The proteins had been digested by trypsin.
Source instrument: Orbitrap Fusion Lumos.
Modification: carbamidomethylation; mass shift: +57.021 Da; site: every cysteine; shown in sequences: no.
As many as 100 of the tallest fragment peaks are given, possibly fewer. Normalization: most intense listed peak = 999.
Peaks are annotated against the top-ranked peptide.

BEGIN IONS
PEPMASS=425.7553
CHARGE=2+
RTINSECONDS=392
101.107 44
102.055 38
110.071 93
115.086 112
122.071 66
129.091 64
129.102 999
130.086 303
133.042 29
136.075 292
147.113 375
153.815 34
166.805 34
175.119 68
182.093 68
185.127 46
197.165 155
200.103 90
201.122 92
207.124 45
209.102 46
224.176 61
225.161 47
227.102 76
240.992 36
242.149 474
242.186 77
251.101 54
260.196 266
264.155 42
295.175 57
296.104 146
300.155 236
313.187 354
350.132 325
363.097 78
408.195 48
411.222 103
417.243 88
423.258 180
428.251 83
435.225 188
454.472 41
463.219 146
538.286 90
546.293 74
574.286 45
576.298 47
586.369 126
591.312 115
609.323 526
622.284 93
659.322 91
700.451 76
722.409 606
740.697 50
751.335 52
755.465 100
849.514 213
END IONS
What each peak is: 147.113 (y1 +K), 260.196 (y2 +L), 423.258 (y3 +Y), 538.286 (y4 +D), 609.323 (y5 +A), 722.409 (y6 +L), 242.186 (b2 +KL), 428.251 (b4 +AD), 591.312 (b5 +Y), 129.102 (y1-H2O), 130.086 (y1-NH3), 224.176 (b2-H2O), 225.161 (b2-NH3), 411.222 (b4-NH3), 574.286 (b5-NH3), 101.107 (a1), 417.243 (parent-NH3++), 300.155 (int LAD), 350.132 (int ADY), 463.219 (int LADY), 136.075 (Imm-Y)
Assignment: KLADYLK
Certainty: very high
Also possible: n/a
PTMs: none; Molecular formula: C40H67N9O11; Monoisotopic mass: 849.4960 Da; Backbone bonds with an ion: 6 of 6; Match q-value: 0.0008; Observed mass: 849.496 Da